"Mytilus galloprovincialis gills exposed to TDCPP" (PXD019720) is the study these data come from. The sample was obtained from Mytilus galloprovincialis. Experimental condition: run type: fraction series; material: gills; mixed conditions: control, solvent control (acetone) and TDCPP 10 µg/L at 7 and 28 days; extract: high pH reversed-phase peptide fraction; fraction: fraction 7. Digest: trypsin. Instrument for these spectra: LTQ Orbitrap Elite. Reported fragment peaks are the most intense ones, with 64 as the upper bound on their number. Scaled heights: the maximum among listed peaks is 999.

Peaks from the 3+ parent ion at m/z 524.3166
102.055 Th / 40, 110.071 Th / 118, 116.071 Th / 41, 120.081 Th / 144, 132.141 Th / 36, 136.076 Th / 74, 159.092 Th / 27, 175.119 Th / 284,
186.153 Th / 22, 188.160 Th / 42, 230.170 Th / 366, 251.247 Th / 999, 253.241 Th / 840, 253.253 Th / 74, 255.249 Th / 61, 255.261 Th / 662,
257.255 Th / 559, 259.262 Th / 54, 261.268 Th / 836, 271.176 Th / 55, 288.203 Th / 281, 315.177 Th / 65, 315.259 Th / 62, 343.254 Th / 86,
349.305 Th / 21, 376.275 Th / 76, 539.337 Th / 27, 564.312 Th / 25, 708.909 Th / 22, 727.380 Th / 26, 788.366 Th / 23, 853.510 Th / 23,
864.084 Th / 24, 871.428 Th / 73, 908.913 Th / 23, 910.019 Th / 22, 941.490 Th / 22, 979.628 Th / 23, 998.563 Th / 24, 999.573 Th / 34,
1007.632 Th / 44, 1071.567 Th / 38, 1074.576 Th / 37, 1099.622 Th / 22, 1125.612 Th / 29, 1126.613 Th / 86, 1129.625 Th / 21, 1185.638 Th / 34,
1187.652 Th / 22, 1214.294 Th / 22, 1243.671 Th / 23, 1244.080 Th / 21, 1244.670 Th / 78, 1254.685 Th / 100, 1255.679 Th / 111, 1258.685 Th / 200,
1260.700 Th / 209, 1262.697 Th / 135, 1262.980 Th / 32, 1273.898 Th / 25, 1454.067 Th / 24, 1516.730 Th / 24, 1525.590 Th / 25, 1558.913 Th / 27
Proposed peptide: [+229.1629]-IK[+229.1629]GSYFEIR [0.90]
PTMs: a TMT 6/10/11-plex tag on the N-terminus and a TMT 6/10/11-plex tag on K2 | Elemental formula: C68[13C]8H121N15[15N]2O18 | Precursor error: -0.3 ppm | Share of listed intensity explained: 21% | Bonds covered: 6 of 8 | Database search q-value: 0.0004 | Protein match: EF-hand domain-containing protein (MGAL_10B044847, A0A8B6BEK1) | Taxon: Mytilus galloprovincialis
Identified fragments: 230.170 = cleaved tag; 175.119 = y1; 288.203 = y2; 120.081 = imm. F; 343.254 = b1; 136.076 = imm. Y; 871.428 = y7; 315.259 = a1; 271.176 = y2-NH3; 1007.632 = b5; 102.055 = imm. E; 727.380 = y5; 564.312 = y4; 979.628 = a5